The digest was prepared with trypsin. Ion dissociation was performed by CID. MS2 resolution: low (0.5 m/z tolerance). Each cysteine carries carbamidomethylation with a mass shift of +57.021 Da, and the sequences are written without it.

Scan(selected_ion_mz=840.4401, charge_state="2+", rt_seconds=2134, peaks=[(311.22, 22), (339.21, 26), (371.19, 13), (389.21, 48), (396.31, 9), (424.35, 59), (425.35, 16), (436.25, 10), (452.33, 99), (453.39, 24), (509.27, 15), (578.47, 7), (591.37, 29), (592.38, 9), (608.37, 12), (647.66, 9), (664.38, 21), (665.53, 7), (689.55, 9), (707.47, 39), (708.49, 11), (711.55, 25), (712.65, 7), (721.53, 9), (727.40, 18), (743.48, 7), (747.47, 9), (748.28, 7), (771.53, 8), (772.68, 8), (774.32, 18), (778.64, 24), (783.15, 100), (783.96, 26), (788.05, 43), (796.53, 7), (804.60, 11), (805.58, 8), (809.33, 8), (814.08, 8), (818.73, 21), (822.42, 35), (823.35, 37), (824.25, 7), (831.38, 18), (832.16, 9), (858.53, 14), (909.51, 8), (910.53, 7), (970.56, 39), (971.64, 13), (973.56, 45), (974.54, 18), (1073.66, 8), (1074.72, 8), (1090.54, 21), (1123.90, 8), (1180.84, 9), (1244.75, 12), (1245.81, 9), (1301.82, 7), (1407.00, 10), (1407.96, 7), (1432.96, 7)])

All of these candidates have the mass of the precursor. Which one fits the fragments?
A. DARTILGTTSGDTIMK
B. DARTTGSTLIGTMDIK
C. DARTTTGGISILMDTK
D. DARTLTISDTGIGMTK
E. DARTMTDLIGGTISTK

Option D. The number of matched b and y ions is 7 for A, 7 for B, 4 for C, 14 for D and 7 for E.

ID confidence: probable, 90%
Peak labels: 436.25 y4 | 707.47 y7 +TGI | 822.42 y8 +D | 909.51 y9 +S | 747.47 y14++ | 783.15 y15++ +A | 771.53 b7 | 858.53 b8 +S | 973.56 b9 +D | 1074.72 b10 +T | 1244.75 b12 +GI | 1301.82 b13 +G | 1432.96 b14 +M | 743.48 a7 | 831.38 precursor-H2O++ | 708.49 y7 iso1 | 974.54 b9 iso1 | 1245.81 b12 iso1